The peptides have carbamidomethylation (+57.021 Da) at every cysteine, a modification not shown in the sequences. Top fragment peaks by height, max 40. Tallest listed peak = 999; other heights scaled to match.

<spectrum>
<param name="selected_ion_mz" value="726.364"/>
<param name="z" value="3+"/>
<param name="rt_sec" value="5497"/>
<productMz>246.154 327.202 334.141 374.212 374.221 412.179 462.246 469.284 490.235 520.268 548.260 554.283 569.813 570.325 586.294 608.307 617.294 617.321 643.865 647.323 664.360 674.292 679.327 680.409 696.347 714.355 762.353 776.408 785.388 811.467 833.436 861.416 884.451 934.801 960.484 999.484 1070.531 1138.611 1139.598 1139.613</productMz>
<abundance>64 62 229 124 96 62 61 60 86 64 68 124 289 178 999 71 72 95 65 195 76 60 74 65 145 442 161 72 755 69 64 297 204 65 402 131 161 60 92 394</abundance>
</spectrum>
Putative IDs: {"MLVGM(ox)VDVVFADVAQPDQAR": "50%", "M(ox)LVGMVDVVFADVAQPDQAR": "45%"}
Protein match: rRNA 2'-O-methyltransferase fibrillarin (fib1, P35551)
Explained peaks under the best match:
- 246.15: y2+ +AR
- 374.21: y3+ +Q
- 586.29: y5+ +PD
- 714.36: y6+ +Q
- 785.39: y7+ +A
- 884.45: y8+ +V
- 999.48: y9+ +D
- 1070.53: y10+ +A
- 548.26: b5+
- 647.32: b6+ +V
- 762.35: b7+ +D
- 861.42: b8+ +V
- 960.48: b9+ +V
- 696.35: y6-H2O+
- 334.14: internal-FAD
- 412.18: internal-AQPD

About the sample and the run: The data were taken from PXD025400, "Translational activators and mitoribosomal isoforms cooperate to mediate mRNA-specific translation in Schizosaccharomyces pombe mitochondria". The sample under study is from Schizosaccharomyces pombe 927. Conditions of this sample: material: mitochondria; extract: anti-cMyc immunoprecipitate. The protease here was trypsin. Mass spectrometer: timsTOF Pro.